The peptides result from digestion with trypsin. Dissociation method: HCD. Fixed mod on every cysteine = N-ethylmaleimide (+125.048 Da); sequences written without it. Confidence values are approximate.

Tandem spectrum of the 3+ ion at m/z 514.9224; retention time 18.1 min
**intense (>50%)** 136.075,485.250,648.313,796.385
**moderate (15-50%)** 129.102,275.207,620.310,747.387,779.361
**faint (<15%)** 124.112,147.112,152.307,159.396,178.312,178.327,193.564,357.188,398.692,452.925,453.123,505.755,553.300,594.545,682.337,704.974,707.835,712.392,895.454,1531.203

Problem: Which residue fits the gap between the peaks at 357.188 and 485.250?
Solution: Gap of 128.062 observed, consistent with residue mass 128.059 for glutamine (Q).

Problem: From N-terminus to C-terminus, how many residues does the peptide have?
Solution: Residues: 12.

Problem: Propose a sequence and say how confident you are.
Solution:
1. RAEQYVNEYN[+0.9840]KK | 98%

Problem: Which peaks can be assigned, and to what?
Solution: 648.313 b5, 485.250 b4, 796.385 y6, 136.075 Y immonium, 747.387 b6, 275.207 y2, 779.361 y6-NH3, 129.102 y1-H2O, 357.188 b3, 682.337 y5, 895.454 y7, 553.300 y4, 398.692 y6 2+, 147.112 y1

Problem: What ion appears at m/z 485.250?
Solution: The ion b4 gives the peak at m/z 485.250; it corresponds to the first 4 residues (RAEQ), charge 1+.

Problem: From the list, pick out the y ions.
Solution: y1, y2, y4, y5, y6 and y7.

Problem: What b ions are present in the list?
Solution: b3, b4, b5 and b6.